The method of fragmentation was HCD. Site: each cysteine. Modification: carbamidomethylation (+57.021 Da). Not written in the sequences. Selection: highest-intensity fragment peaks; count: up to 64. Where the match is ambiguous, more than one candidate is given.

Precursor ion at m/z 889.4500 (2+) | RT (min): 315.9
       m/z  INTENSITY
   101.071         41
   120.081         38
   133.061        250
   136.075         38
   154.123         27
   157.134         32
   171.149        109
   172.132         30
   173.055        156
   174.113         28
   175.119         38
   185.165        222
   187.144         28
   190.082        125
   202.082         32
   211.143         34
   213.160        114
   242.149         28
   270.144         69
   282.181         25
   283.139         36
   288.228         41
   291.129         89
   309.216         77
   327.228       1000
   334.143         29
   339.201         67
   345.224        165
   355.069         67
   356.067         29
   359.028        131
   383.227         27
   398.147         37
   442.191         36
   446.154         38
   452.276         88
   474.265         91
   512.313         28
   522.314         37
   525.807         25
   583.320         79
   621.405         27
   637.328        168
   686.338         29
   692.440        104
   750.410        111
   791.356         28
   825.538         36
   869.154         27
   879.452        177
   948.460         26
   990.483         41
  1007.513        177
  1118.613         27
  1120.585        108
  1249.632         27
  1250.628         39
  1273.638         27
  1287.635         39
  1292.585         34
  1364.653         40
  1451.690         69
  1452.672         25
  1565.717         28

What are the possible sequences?
VLNSDELQELYEGLR (confidence 0.99)

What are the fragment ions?
101.071: imm. Q | 136.075: imm. Y | 175.119: y1 | 185.165: a2 | 213.160: b2 | 345.224: y3 | 474.265: y4 | 637.328: y5 | 750.410: y6 | 879.452: y7 | 990.483: y8-NH3 | 1007.513: y8 | 1120.585: y9 | 1249.632: y10 | 1250.628: y10 M+1 | 1364.653: y11 | 1451.690: y12 | 1565.717: y13